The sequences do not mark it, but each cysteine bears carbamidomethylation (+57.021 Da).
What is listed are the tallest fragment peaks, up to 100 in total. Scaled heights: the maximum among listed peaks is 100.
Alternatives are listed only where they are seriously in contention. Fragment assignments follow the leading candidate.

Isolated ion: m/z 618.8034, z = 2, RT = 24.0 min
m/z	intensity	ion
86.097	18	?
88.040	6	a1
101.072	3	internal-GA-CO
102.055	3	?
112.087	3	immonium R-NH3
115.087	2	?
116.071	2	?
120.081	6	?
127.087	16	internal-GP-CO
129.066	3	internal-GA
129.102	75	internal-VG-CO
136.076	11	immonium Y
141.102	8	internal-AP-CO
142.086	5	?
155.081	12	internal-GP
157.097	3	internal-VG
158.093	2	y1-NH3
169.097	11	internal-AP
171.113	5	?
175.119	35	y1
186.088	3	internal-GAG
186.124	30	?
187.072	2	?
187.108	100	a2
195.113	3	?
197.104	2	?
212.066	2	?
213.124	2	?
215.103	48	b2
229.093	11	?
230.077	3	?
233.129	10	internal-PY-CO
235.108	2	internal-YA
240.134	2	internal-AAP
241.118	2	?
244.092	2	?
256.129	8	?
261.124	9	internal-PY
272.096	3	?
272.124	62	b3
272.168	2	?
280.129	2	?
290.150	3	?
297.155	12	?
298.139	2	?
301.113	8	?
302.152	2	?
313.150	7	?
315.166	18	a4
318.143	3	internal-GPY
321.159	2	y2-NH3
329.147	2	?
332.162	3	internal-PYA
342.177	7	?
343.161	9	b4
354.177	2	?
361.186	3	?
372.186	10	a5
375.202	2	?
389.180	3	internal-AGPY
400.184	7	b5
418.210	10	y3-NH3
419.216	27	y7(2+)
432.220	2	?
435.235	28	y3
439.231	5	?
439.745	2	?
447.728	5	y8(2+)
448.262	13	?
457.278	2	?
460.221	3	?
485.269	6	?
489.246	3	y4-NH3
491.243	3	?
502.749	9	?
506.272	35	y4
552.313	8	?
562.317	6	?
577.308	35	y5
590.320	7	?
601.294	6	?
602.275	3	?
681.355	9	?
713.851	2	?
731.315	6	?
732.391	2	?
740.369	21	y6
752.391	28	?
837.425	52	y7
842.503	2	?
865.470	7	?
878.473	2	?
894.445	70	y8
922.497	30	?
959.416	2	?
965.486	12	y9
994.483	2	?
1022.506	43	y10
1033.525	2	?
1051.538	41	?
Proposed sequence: DVGAGPYAAPYR, 99%
Formula: C56H81N15O17 | Theoretical neutral mass: 1235.5935 Da | Bonds covered: 9 of 11 | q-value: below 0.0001 | Observed mass: 1235.592 Da | Residues whose order the peaks leave open: D1-V2, P10-Y11

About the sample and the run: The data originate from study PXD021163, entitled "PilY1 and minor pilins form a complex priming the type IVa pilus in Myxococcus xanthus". The sample under study is from Myxococcus xanthus DK 1622. Sample details: strain: DK1622 derivative. The protease used was trypsin. Mass spectrometer used: Q Exactive.